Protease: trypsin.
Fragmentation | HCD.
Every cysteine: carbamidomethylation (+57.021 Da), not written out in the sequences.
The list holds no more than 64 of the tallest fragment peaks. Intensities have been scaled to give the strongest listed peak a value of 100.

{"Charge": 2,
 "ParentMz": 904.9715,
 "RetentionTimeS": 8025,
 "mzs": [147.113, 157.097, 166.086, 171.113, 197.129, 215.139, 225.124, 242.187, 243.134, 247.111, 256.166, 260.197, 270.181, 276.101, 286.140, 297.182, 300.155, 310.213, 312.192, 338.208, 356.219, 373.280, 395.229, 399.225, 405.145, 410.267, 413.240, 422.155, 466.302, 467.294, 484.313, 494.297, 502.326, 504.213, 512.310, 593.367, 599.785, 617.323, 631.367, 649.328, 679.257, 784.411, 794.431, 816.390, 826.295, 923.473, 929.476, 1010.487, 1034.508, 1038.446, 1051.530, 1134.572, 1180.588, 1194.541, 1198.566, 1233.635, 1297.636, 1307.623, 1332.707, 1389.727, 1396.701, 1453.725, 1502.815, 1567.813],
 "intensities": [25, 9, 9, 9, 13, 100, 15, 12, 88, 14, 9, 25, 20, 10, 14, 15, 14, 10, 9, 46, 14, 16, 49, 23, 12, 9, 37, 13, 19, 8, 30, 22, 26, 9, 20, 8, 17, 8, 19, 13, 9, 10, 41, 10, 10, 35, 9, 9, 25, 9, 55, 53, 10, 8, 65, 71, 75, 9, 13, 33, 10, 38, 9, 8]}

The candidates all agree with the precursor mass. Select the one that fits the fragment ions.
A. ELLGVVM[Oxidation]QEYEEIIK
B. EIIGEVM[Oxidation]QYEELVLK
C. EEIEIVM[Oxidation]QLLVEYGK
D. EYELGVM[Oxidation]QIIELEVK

Which one? A, ELLGVVM[Oxidation]QEYEEIIK. Compare the matched b and y ions: 18 for A, 7 for B, 1 for C and 2 for D.

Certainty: 0.99
Assignments: 215.139 a2, 243.134 b2, 1297.636 y10, 1233.635 y10-CH4SO, 1198.566 y9, 1051.530 y8, 1134.572 y9-CH4SO, 395.229 b4-H2O, 338.208 b3-H2O, 794.431 y6, 1453.725 y12, 413.240 b4, 923.473 y7, 1389.727 y12-CH4SO, 484.313 y4-H2O, 502.326 y4, 260.197 y2, 147.113 y1, 1034.508 y8-NH3, 494.297 b5-H2O, 512.310 b5, 270.181 int(LGV), 631.367 y5, 599.785 y9^2, 373.280 y3, 225.124 b2-H2O, 247.111 int(VM[Oxidation]), 356.219 b3, 422.155 int(EYE), 1332.707 y11-CH4SO, 242.187 y2-H2O, 405.145 int(M[Oxidation]QE), 276.101 int(M[Oxidation]Q), 1396.701 y11, 504.213 int(VM[Oxidation]QE), 256.166 int(GVV), 1502.815 y13-CH4SO, 1307.623 b11, 171.113 int(LG), 157.097 int(GV), 593.367 b6-H2O